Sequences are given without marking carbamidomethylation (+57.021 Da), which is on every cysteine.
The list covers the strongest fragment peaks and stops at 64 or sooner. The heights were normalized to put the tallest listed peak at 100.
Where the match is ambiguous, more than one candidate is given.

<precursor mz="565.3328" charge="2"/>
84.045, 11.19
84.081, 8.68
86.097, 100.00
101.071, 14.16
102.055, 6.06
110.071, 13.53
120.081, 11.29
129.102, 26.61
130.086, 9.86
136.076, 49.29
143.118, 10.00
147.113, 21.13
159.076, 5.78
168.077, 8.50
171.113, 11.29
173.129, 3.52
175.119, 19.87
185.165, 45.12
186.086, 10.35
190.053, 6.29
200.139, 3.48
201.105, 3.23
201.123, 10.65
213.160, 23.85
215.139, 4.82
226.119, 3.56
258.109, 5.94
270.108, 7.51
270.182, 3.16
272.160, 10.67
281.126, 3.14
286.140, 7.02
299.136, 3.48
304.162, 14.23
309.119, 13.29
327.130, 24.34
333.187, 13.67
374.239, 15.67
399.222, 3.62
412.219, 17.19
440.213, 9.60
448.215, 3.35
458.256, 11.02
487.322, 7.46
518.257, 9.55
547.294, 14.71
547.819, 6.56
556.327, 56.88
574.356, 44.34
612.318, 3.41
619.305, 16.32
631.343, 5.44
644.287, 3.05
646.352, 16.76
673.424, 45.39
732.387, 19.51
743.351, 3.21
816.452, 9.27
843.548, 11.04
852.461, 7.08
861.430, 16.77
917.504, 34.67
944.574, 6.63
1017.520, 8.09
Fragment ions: 86.097 = Imm-L/I | 175.119 = y1 | 185.165 = a2 | 213.160 = b2 | 270.182 = GLV internal | 272.160 = TGL internal | 333.187 = y3 | 448.215 = y4 | 556.327 = precursor-H2O^2 | 646.352 = y6 | 816.452 = y8 | 917.504 = y9
Ranking:
* LVTGLVVDTGR	98%
Modifications: none
Calculated mass: 1128.6503 Da
Precursor mass error: +0.7 ppm
Share of listed intensity explained: 35%
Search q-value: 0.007
Protein's organism: Frankia alni
Precursor neutral mass: 1128.651 Da
Order not shown by the fragments: L1-V2, G4-L5, T9-G10

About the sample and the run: The sample was obtained from Frankia alni. Sample conditions: strain: ACN14a. The protease here was trypsin. Source instrument: Q Exactive HF.